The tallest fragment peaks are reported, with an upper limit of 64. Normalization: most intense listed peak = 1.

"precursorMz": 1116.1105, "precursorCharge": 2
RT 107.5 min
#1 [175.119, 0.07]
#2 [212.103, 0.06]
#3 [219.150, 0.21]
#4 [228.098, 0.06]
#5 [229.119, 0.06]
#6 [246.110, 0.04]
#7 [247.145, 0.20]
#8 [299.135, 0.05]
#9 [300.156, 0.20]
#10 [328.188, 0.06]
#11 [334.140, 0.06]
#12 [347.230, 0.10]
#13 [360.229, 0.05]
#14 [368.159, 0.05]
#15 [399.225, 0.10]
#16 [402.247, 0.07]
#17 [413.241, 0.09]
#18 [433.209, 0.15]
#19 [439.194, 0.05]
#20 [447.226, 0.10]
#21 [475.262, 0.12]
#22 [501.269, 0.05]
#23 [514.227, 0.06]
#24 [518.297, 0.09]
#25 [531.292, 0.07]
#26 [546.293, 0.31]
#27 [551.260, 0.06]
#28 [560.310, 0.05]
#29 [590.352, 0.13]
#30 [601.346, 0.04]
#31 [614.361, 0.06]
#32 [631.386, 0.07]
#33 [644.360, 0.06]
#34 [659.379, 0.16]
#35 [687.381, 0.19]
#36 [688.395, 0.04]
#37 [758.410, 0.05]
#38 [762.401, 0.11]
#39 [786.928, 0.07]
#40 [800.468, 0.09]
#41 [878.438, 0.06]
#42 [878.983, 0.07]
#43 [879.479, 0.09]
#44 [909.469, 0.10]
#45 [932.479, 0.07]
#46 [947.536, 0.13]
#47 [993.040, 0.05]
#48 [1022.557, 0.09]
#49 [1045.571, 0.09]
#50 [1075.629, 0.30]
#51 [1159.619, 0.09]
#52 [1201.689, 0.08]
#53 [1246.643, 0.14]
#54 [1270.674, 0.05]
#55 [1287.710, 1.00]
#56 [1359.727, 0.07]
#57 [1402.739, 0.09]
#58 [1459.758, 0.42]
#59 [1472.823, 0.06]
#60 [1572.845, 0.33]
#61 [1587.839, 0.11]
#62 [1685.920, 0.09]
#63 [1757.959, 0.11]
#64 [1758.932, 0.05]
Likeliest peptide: FVLDAIIGDPDKFIGVENLR
Confidence: 99%
Precursor error: +3.0 ppm | Explained intensity: 66% | Bonds covered: 15 of 19 | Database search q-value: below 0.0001
Ions assigned: 175.119 [y1]; 219.150 [a2]; 229.119 [internal-LD]; 247.145 [b2]; 300.156 [internal-LDA]; 328.188 [internal-VLD]; 360.229 [b3]; 399.225 [internal-VLDA]; 402.247 [y3]; 413.241 [internal-LDAI]; 475.262 [b4]; 518.297 [a5]; 531.292 [y4]; 546.293 [b5]; 631.386 [a6]; 644.360 [y11²⁺]; 659.379 [b6]; 687.381 [y6]; 786.928 [y14²⁺]; 800.468 [y7]; 878.983 [y16²⁺]; 879.479 [y16²⁺ M+1]; 947.536 [y8]; 993.040 [y18²⁺]; 1075.629 [y9]; 1270.674 [y11-NH3]; 1287.710 [y11]; 1402.739 [y12]; 1459.758 [y13]; 1572.845 [y14]; 1685.920 [y15]
Further peaks fit a co-eluting peptide: SGTASAGIDLLSHLFGDGSVSLK, 2+, precursor 1116.58. Ions: 246.110 [b3]; 347.230 [y3]; 590.352 [y6]; 762.401 [y8]; 909.469 [y9]; 1022.557 [y10]; 1159.619 [y11]; 1246.643 [y12]; 1359.727 [y13]; 1472.823 [y14]; 1587.839 [y15]; 1757.959 [y17]

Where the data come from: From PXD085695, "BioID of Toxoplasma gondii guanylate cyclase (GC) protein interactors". Species of origin: Toxoplasma gondii RH. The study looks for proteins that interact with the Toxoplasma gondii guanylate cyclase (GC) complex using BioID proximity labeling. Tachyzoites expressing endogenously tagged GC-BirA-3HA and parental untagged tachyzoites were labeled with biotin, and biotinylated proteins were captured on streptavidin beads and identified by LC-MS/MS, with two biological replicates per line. Sample details: strain: RH; material: tachyzoites (purified from human foreskin fibroblasts); treatment: biotin 160 µM; time: 18 h; medium: D10 medium on human foreskin fibroblasts; extract: streptavidin pull-down of biotinylated proteins, on-bead trypsin digest. Enzyme: trypsin. Tandem mass spectra were obtained on Q Exactive.